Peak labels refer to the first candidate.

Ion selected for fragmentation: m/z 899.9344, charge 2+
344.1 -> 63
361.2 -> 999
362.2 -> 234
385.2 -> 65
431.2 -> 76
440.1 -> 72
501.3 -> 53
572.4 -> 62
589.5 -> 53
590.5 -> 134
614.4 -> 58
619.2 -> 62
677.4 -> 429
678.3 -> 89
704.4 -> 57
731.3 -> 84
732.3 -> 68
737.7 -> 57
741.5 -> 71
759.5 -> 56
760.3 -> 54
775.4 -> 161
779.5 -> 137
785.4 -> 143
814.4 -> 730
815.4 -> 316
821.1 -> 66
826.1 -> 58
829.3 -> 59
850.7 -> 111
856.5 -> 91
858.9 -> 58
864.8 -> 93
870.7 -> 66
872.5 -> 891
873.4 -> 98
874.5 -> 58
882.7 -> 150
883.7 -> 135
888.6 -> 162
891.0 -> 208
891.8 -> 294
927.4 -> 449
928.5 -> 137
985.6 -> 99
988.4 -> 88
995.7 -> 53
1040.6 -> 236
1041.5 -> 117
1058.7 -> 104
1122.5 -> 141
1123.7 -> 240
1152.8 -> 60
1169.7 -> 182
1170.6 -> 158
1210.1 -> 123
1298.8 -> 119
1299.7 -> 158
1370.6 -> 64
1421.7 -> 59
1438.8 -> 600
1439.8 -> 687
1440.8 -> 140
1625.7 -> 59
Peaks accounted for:
361.2: y2
590.5: y4
677.4: y5
814.4: y6
927.4: y7
1040.6: y8
1169.7: y9
1298.8: y10
501.3: b5
759.5: b7
872.5: b8
985.6: b9
1122.5: b10
1438.8: b13
572.4: y4-H2O
1152.8: y9-NH3
741.5: b7-H2O
1421.7: b13-NH3
731.3: a7
891.0: prec-H2O++
891.8: prec-NH3++
362.2: y2 13C
678.3: y5 13C
815.4: y6 13C
873.4: b8 13C
928.5: y7 13C
1041.5: y8 13C
1170.6: y9 13C
Suggested sequence: MVAQAEEILHSNDWR, 99%
Molecular formula: C77H119N23O25S; Calculated mass: 1797.8468 Da; Mass error: +4.1 ppm; Share of listed intensity explained: 64%; Neutral mass: 1797.854 Da; Residues whose order the peaks leave open: M1-A5, N12-D13, W14-R15

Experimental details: The sample material stems from Cutibacterium granulosum DSM 20700. Protein digestion was performed with trypsin. MS2 spectra: CID, acquired on Orbitrap Fusion Lumos. Fragment m/z values are accurate only to about 0.5.